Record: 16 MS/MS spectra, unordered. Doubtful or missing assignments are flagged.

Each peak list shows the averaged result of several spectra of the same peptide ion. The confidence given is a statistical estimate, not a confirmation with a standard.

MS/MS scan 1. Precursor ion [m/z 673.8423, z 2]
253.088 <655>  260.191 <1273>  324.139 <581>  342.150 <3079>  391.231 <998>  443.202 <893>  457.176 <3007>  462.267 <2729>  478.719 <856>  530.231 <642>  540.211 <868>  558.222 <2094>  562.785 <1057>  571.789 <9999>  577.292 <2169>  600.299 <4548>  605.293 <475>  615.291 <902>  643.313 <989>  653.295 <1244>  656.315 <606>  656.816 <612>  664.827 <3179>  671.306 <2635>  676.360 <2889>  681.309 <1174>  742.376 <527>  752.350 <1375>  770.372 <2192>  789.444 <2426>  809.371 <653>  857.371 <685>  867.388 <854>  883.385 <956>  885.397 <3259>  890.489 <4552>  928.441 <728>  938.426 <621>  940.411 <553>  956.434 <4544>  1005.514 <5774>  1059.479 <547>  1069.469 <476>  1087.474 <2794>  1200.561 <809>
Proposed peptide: FGHDTLVDAMLK 99%
Assigned peaks:
internal HD: 253.088
y2: 260.191
b3-H2O: 324.139
b3: 342.150
y3: 391.231
b8++: 443.202
b4: 457.176
y4: 462.267
b9++: 478.719
a5: 530.231
b5-H2O: 540.211
b5: 558.222
y10-H2O++: 562.785
y10++: 571.789
y5: 577.292
y11++: 600.299
a6: 643.313
b6-H2O: 653.295
precursor-H2O++: 664.827
b6: 671.306
y6: 676.360
a7: 742.376
b7: 770.372
y7: 789.444
b8-H2O: 867.388
b8: 885.397
y8: 890.489
a9: 928.441
b9-H2O: 938.426
b9: 956.434
y9: 1005.514
a10: 1059.479
b10-H2O: 1069.469
b10: 1087.474
b11: 1200.561

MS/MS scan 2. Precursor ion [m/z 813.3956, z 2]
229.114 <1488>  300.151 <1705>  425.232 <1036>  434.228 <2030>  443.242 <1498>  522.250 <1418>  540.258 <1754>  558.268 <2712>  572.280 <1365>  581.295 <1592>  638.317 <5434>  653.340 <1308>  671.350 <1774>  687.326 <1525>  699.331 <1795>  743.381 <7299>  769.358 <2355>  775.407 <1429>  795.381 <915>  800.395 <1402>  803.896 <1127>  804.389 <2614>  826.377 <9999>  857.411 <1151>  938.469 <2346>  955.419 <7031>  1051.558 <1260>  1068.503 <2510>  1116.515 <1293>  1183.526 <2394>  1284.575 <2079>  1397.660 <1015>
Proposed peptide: EVLTDLEGMGFSTAR 99%
Assigned peaks:
b2: 229.114
internal LEG: 300.151
b4-H2O: 425.232
y4: 434.228
b4: 443.242
b5-H2O: 540.258
b5: 558.268
y5: 581.295
y6: 638.317
b6-H2O: 653.340
b6: 671.350
y13++: 699.331
y7: 769.358
b7: 800.395
precursor-H2O++: 804.389
y8: 826.377
b8: 857.411
y9: 955.419
y10: 1068.503
y11: 1183.526
y12: 1284.575
y13: 1397.660

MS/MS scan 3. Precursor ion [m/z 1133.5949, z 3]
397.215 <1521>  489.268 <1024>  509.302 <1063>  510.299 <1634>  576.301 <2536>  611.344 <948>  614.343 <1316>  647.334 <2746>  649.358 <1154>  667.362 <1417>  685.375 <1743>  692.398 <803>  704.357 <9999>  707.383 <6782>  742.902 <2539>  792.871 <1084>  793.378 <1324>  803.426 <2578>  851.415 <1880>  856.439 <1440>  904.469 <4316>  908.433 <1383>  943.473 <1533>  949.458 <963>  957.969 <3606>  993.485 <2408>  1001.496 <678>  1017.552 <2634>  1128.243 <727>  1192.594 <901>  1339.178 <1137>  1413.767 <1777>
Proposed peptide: GIVVSASAGNSGPGEFTAVNVAPWILTVGASTVNR 90%
Assigned peaks:
internal PWI: 397.215
y4: 489.268
b6-H2O: 509.302
internal PWIL: 510.299
y5: 576.301
internal PWILT: 611.344
b7: 614.343
y6: 647.334
b8-H2O: 667.362
b8: 685.375
y7: 704.357
y13++: 707.383
y14++: 742.902
y8: 803.426
b10: 856.439
y9: 904.469
b11: 943.473
y10: 1017.552
y13: 1413.767

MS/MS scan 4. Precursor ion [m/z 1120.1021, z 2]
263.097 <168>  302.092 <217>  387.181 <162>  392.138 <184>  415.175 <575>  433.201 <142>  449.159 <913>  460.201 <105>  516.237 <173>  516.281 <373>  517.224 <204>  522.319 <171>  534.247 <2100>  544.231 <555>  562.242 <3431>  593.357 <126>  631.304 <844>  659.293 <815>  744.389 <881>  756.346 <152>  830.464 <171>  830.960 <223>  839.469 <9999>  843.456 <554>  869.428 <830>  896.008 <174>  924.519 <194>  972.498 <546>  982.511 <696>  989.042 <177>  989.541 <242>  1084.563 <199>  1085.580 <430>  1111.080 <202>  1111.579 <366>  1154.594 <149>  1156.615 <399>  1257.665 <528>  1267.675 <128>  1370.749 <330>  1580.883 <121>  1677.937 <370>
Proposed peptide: FDEGLPPILTALEVLDNNIR 99%
Protein: ATP synthase subunit beta, mitochondrial (ATPB, P19023); Residues: 97-116; Protein's organism: Zea mays
Assigned peaks:
b2: 263.097
internal DEG: 302.092
b3: 392.138
internal DEGL: 415.175
b4: 449.159
y4: 516.281
internal PPILT: 522.319
a5: 534.247
b5-H2O: 544.231
b5: 562.242
internal PPILTA: 593.357
y5: 631.304
b6: 659.293
y6: 744.389
b7: 756.346
y15-H2O++: 830.464
y15-NH3++: 830.960
y15++: 839.469
y7: 843.456
b8: 869.428
y16++: 896.008
y17++: 924.519
y8: 972.498
b9: 982.511
y18++: 989.042
y18++ iso1: 989.541
y9: 1085.580
precursor-H2O++: 1111.080
precursor-NH3++: 1111.579
b11: 1154.594
y10: 1156.615
y11: 1257.665
b12: 1267.675
y12: 1370.749
y14: 1580.883
y15: 1677.937

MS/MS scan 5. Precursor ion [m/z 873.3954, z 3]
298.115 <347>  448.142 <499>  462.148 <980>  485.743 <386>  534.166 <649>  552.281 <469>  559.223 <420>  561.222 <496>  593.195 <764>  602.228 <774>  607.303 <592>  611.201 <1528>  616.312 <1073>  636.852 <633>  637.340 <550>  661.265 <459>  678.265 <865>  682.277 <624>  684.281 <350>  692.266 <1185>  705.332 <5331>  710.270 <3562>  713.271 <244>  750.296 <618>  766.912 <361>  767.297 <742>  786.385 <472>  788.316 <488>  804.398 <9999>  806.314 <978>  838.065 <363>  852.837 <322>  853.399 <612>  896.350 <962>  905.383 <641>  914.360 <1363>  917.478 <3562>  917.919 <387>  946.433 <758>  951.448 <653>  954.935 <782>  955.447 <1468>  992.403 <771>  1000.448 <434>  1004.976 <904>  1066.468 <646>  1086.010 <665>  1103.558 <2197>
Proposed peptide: GGDMSYVGFTEDGAQWLVDNTDIK 90%
Assigned peaks:
b5: 448.142
y9++: 552.281
b6-H2O: 593.195
y10-H2O++: 607.303
b6: 611.201
y10++: 616.312
a7: 682.277
b7-H2O: 692.266
y6: 705.332
b7: 710.270
b8: 767.297
y7-H2O: 786.385
y7: 804.398
b9-H2O: 896.350
b9: 914.360
y8: 917.478
y16-NH3++: 917.919
y17-NH3++: 946.433
y17++: 954.935
y17++ iso1: 955.447
y19++: 1086.010
y9: 1103.558

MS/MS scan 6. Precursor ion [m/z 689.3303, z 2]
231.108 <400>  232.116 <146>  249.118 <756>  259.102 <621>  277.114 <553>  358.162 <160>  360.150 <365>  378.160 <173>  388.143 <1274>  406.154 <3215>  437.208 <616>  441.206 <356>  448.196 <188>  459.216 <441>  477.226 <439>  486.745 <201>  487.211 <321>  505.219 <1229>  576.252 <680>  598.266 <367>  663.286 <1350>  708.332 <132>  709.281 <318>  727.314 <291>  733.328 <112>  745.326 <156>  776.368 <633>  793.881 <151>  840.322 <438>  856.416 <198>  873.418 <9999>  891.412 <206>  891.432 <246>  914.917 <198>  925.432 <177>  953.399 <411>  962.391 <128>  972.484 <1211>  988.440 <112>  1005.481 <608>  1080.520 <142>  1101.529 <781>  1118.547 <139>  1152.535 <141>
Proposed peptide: EFEVPLSAGGDEK 99%
Assigned peaks:
a2: 249.118
b2-H2O: 259.102
b2: 277.114
a3: 378.160
b3-H2O: 388.143
b3: 406.154
y9++: 437.208
y4: 448.196
a4: 477.226
y10++: 486.745
b4-H2O: 487.211
b4: 505.219
y6: 576.252
y7: 663.286
y8: 776.368
b8: 873.418
y10: 972.484
y11: 1101.529

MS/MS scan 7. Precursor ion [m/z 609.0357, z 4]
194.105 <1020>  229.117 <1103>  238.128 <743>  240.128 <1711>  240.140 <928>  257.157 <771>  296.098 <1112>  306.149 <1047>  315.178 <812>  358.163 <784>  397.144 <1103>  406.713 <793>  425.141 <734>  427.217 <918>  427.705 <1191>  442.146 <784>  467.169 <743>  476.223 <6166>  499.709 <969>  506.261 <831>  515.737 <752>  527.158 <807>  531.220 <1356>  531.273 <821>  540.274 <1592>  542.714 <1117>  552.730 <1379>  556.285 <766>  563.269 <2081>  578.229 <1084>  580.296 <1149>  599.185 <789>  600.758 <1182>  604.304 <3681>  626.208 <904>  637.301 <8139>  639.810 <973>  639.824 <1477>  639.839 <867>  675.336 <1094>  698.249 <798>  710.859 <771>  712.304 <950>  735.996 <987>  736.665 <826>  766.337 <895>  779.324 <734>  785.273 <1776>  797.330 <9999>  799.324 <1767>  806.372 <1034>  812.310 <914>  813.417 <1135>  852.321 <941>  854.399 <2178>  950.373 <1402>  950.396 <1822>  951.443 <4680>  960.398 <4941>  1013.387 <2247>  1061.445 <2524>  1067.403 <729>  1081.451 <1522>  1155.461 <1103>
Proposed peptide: EVSVHC(cam)ADDAAAAGKPPGHGGGSSAK 90%
Assigned peaks:
b2: 229.117
internal AGK: 257.157
y10++: 427.705
y11++: 476.223
y6: 506.261
y12-H2O++: 531.273
y12++: 540.274
b10++: 542.714
y7: 563.269
b11++: 578.229
y14++: 604.304
y15++: 639.824
y16++: 675.336
y17++: 710.859
b6: 712.304
y10: 854.399
y11: 951.443
b9: 1013.387
b11: 1155.461

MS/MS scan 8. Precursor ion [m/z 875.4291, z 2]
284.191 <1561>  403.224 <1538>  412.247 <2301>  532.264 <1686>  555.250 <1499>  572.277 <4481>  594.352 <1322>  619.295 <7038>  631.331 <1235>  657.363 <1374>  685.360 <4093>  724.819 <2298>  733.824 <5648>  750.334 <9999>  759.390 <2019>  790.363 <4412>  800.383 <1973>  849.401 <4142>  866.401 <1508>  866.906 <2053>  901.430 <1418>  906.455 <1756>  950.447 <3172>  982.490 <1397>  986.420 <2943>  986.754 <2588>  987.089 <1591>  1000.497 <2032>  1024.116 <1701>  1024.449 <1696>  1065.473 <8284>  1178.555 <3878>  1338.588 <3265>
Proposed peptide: GLLQC(cam)IDTVMSEVER 99%
Assigned peaks:
b3: 284.191
y3: 403.224
b4: 412.247
y4: 532.264
b5-NH3: 555.250
b5: 572.277
y5: 619.295
a6: 657.363
b6: 685.360
y12-H2O++: 724.819
y12++: 733.824
y6: 750.334
y13++: 790.363
b7: 800.383
y7: 849.401
precursor-NH3++: 866.906
b8: 901.430
y8: 950.447
b9-H2O: 982.490
b9: 1000.497
y9: 1065.473
y10: 1178.555
y11: 1338.588

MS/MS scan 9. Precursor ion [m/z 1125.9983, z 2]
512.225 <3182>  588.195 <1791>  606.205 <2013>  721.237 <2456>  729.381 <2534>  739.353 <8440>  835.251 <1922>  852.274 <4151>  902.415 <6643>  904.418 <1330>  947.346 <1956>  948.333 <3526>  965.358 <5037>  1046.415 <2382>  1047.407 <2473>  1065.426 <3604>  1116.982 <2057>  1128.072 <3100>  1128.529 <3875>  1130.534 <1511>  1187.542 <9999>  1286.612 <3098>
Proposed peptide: GDNSTMDMLVGDIYGGLDYSK 90%
Assigned peaks:
y4: 512.225
b6-H2O: 588.195
b6: 606.205
b7: 721.237
y7: 739.353
b8-NH3: 835.251
b8: 852.274
y8: 902.415
b9-H2O: 947.346
b9-NH3: 948.333
b9: 965.358
b10-H2O: 1046.415
b10-NH3: 1047.407
precursor-H2O++: 1116.982
y11: 1187.542
y12: 1286.612

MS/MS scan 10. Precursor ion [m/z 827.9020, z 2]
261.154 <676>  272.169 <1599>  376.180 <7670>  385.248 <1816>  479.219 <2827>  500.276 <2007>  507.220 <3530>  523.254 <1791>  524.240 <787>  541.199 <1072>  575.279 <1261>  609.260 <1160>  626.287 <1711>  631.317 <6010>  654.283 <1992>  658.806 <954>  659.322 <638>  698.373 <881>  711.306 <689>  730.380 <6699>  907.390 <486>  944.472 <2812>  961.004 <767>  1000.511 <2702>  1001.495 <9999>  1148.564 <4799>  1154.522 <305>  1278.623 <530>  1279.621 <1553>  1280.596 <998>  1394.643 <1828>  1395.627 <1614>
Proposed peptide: FLDMFGN(deam)VVMDIPR 99%
Protein: Pyruvate, phosphate dikinase 1, chloroplastic (PPDK1, P11155); Residues: 211-224; Protein's organism: Zea mays
Assigned peaks:
b2: 261.154
y2: 272.169
b3: 376.180
y3: 385.248
a4: 479.219
y4: 500.276
b4: 507.220
a5: 626.287
y5: 631.317
b5: 654.283
b6: 711.306
y6: 730.380
b8-H2O: 907.390
y8: 944.472
y9: 1001.495
y10: 1148.564
y11: 1279.621
y12: 1394.643
y12 iso1: 1395.627

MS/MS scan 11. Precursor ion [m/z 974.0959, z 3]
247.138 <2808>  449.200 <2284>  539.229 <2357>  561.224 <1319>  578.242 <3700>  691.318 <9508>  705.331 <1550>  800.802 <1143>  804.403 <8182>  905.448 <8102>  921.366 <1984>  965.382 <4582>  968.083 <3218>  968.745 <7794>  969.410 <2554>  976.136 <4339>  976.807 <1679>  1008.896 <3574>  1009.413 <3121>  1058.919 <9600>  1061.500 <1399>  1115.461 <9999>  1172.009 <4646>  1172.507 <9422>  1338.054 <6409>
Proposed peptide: FVDSELLTSSLEDWFSGHSEDC(cam)GFR 90%
Assigned peaks:
b2: 247.138
b4: 449.200
y4: 539.229
b5: 578.242
b6: 691.318
b7: 804.403
b8: 905.448
y15++: 921.366
precursor-H2O+++: 968.083
y18++: 1058.919
b10-H2O: 1061.500
y19++: 1115.461
y20++: 1172.009
y20++ iso1: 1172.507

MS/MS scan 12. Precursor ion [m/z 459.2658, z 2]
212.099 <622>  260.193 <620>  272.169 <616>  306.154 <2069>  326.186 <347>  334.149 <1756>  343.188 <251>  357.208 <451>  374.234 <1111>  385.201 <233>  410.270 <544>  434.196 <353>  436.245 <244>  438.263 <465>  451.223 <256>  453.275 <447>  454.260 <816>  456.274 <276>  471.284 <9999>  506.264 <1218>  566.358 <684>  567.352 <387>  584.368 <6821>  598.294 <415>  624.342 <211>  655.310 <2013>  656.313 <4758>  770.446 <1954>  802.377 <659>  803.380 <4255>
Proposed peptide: FWIPNLK 99%
Assigned peaks:
internal PN: 212.099
y2: 260.193
a2: 306.154
b2: 334.149
y3-NH3: 357.208
y3: 374.234
internal IPNL: 438.263
y4-H2O: 453.275
y4-NH3: 454.260
y4: 471.284
y5: 584.368
y6: 770.446

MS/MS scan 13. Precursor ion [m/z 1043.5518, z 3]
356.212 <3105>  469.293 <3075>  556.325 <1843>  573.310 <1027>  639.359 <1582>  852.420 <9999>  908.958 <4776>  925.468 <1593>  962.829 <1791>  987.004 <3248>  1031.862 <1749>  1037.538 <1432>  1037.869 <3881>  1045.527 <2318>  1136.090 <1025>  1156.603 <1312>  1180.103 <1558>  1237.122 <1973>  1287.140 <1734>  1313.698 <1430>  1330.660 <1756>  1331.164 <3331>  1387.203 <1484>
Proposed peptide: EIILSTNSGQIGVLPN(deam)HAPINTAVDMGPLR 50%; or EIILSTNSGQIGVLPNHAPIN(deam)TAVDMGPLR 35%
The site of the modification is ambiguous.
Protein: ATP synthase epsilon chain, chloroplastic (atpE, P00835); Residues: 21-50; Protein's organism: Zea mays
Assigned peaks (best match):
b3: 356.212
b4: 469.293
b5: 556.325
y5: 573.310
b6-H2O: 639.359
y16++: 852.420
y17++: 908.958
y28+++: 962.829
y19++: 987.004
precursor-H2O+++: 1037.538
precursor-NH3+++: 1037.869
b22++: 1136.090
b11: 1156.603
y25++: 1287.140
y26++: 1330.660
y26++ iso1: 1331.164
y27++: 1387.203

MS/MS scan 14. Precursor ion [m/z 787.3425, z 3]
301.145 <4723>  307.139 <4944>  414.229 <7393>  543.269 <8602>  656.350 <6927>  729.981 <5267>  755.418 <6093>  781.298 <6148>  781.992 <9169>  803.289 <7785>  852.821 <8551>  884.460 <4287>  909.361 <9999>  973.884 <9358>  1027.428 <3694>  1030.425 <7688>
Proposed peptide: GDKLELVEQDEEGHC(cam)NAEC(cam)K 90%
Assigned peaks:
b3: 301.145
y2: 307.139
b4: 414.229
b5: 543.269
b6: 656.350
y18+++: 729.981
b7: 755.418
y13++: 803.289
y14++: 852.821
b8: 884.460
y15++: 909.361
y16++: 973.884
b18++: 1027.428
y17++: 1030.425

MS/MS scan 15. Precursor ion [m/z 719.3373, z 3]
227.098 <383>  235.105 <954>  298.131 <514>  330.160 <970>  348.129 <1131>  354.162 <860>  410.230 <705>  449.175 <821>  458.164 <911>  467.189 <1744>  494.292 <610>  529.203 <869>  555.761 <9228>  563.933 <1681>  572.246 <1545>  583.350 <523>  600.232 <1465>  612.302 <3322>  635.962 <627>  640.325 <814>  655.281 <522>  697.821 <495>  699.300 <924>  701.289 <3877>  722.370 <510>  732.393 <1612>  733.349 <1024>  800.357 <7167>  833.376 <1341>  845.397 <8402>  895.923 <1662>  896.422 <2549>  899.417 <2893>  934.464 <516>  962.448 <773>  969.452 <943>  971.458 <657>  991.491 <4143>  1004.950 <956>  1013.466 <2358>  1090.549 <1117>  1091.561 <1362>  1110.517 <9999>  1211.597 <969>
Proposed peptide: FSMTPEAC(cam)AAVGAMTHSFIK 90%
Assigned peaks:
b2: 235.105
internal PEA: 298.131
b3-H2O: 348.129
b4-H2O: 449.175
internal PEAC(cam): 458.164
b4: 467.189
y4: 494.292
internal PEAC(cam)A: 529.203
internal PEAC(cam)AA: 600.232
y6: 732.393
y16++: 845.397
y17++: 895.923
y17++ iso1: 896.422
y8: 934.464
y9: 991.491
y19++: 1004.950
y10: 1090.549
y10 iso1: 1091.561

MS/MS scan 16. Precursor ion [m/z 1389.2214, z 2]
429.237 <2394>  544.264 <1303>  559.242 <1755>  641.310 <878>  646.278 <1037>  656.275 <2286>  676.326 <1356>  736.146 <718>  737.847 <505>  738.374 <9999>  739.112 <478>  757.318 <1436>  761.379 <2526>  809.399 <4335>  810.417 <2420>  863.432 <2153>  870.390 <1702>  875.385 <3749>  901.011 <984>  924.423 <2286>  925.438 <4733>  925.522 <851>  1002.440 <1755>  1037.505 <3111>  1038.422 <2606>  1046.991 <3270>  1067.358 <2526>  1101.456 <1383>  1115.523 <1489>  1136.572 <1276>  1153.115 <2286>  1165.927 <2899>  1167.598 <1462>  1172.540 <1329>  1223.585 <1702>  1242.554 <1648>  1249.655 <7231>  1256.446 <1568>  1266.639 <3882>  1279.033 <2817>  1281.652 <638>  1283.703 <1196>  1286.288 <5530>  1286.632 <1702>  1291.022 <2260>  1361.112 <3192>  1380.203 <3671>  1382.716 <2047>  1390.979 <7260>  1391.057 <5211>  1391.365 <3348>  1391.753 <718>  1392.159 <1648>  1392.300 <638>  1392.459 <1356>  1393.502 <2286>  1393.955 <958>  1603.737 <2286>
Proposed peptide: FAPDQSVEQLGLSGVLVLDAPPN(deam)GPAGK 99%
Assigned peaks:
y5: 429.237
y6: 544.264
b5: 559.242
y7: 641.310
b6: 646.278
internal PDQSVE: 656.275
y8: 738.374
y9: 809.399
y10: 924.423
b9: 1002.440
y11: 1037.505
b10: 1115.523
y12: 1136.572
b11: 1172.540
y13: 1249.655
precursor-H2O++: 1380.203

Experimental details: Material from Zea mays was analysed. Fragmentation | CID.